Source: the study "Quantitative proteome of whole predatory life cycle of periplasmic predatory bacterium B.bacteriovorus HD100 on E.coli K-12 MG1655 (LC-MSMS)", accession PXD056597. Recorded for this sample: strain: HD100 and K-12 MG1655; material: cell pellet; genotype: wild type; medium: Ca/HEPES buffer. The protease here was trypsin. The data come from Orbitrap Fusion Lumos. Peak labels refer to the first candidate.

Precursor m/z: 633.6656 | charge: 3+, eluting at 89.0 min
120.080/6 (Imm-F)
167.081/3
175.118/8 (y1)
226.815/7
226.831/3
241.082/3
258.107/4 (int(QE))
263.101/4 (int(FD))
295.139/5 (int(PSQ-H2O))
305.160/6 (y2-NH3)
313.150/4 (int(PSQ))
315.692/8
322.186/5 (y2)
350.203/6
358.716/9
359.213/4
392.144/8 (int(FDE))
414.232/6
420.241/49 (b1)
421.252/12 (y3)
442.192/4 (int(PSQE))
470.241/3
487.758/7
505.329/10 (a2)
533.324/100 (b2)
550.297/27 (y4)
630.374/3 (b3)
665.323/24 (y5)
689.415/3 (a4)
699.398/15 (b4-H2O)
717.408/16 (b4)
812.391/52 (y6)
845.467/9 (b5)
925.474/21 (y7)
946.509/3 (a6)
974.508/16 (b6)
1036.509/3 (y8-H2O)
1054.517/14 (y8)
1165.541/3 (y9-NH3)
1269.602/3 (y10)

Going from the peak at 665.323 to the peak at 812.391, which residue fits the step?
Here the gap is 147.068, a match for phenylalanine (F) with its residue mass of 147.068.

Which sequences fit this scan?
  [+304.2071]-DLPSQEIFDEVFR - 99%

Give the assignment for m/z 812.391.
That's y6 at m/z 812.391, in other words the last 6 residues (FDEVFR), charge 1+.

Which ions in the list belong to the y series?
y1, y2, y3, y4, y5, y6, y7, y8 and y10.